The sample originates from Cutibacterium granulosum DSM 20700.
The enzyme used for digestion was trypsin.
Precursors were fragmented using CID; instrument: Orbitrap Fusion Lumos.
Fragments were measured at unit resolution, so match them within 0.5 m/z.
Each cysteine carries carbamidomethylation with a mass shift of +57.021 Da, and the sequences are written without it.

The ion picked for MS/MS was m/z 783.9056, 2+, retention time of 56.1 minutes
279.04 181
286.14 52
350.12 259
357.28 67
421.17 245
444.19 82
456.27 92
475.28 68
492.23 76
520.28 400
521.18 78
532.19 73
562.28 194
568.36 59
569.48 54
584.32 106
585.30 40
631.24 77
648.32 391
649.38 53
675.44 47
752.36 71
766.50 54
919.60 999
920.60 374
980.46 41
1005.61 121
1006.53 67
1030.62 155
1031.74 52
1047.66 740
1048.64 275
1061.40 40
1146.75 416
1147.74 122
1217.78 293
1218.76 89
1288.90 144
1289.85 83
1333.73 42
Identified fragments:
b(2)	279.04
b(3)	350.12
b(4)	421.17
y(5)	475.28
a(5)	492.23
b(5)	520.28
b(5)+i	521.18
y(6)	562.28
b(6)-NH3	631.24
b(6)	648.32
b(6)+i	649.38
y(7)	675.44
y(9)	919.60
y(9)+i	920.60
b(9)	1005.61
b(9)+i	1006.53
y(10)-NH3	1030.62
y(10)-NH3+i	1031.74
y(10)	1047.66
y(10)+i	1048.64
y(11)	1146.75
y(11)+i	1147.74
y(12)	1217.78
y(12)+i	1218.76
y(13)	1288.90
y(13)+i	1289.85
b(13)	1333.73
Candidate: M[Oxidation]MAAVQPFLSGAISK
Est. probability: 65%
Not ruled out: MM[Oxidation]AAVQPFLSGAISK, probability 35%
The doubt is over which residue is modified.
Species: Cutibacterium granulosum